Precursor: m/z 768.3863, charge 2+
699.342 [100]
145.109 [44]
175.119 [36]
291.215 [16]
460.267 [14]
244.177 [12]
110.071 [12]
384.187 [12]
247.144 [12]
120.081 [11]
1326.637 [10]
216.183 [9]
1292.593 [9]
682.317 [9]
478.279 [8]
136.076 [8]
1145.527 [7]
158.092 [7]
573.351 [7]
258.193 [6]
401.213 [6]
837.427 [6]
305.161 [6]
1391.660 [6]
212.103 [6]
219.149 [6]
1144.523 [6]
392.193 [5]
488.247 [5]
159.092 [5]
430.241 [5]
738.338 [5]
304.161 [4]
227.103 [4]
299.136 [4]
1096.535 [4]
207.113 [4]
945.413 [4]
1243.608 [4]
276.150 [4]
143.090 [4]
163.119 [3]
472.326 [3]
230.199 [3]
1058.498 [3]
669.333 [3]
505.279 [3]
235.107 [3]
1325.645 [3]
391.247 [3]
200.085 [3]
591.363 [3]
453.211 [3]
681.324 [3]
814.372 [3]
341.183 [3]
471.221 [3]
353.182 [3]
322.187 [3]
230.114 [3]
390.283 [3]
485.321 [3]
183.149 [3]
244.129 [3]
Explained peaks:
175.119 y1 +R
304.161 y2 +E
401.213 y3 +P
488.247 y4 +S
699.342 y6 +PN
814.372 y7 +D
945.413 y8 +M
1058.498 y9 +L
1145.527 y10 +S
1292.593 y11 +F
244.177 b1 +[iTRAQ4plex]-V
391.247 b2 +F
478.279 b3 +S
591.363 b4 +L
837.427 b6 +MD
158.092 y1-NH3
384.187 y3-NH3
471.221 y4-NH3
681.324 y6-H2O
682.317 y6-NH3
460.267 b3-H2O
573.351 b4-H2O
216.183 a1
207.113 int(FS-CO)
212.103 int(PN)
227.103 int(PE)
235.107 int(FS)
299.136 int(PNS)
120.081 imm(F)
145.109 tag ion
Candidate sequences:
1. [iTRAQ4plex]-VFSLMDPNSPER (confident)
Theoretical neutral mass: 1534.7572 Da | Error: +0.6 ppm | Explained intensity: 67% | Bonds covered: 10 of 11 | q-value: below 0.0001 | Species: Mus musculus | Precursor neutral mass: 1534.758 Da

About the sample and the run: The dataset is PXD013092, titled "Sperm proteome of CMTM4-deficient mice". Sample: Mus musculus. Recorded for this sample: material: sperm; itraq mix: Cmtm4 knockout and wild type. Cleaved with trypsin. Instrument for these spectra: Q Exactive.